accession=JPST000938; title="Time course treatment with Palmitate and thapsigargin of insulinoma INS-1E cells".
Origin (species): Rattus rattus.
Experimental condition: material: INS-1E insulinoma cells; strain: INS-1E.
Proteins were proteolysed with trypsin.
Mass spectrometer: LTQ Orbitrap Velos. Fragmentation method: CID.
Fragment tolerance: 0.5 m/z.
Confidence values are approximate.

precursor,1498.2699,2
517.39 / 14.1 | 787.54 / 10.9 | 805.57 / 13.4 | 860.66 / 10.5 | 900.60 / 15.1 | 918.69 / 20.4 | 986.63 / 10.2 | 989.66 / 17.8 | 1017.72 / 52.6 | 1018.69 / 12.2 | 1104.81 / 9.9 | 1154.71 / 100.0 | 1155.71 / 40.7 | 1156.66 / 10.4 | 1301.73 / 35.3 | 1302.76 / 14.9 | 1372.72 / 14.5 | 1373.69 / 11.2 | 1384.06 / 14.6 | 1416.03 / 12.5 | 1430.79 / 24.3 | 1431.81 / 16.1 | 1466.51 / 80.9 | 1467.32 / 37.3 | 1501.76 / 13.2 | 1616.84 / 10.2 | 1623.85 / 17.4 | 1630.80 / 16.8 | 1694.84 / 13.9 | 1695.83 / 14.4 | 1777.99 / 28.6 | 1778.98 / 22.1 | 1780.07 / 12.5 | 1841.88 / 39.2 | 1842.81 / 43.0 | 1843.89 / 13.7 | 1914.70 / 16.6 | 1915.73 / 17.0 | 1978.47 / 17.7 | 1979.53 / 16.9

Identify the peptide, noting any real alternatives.
[+304.2054]-VLGSGSLVSM[+15.9949]QDEAFPAC[+57.0215]K[+304.2054]VEF, 99%

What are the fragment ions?
b2 517.39; b6-H2O 787.54; b6 805.57; b7-H2O 900.60; b7 918.69; y5 986.63; a8 989.66; b8 1017.72; b8 iso1 1018.69; b9 1104.81; y7 1154.71; y7 iso1 1155.71; y8 1301.73; y8 iso1 1302.76; y9 1372.72; y9 iso1 1373.69; b21++ 1416.03; y10 1501.76; y11 1616.84; b13 1623.85; b14 1694.84; b14 iso1 1695.83; b15 1841.88; b15 iso1 1842.81

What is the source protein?
Microtubule-associated protein 1S (Map1s, P0C5W1, Rattus norvegicus), residues 951 to 972.

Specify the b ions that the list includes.
b2, b6, b7, b8, b9, b13, b14, b15 and b21.

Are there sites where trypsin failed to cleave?
n = 1; after K19.

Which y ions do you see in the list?
y5, y7, y8, y9, y10 and y11.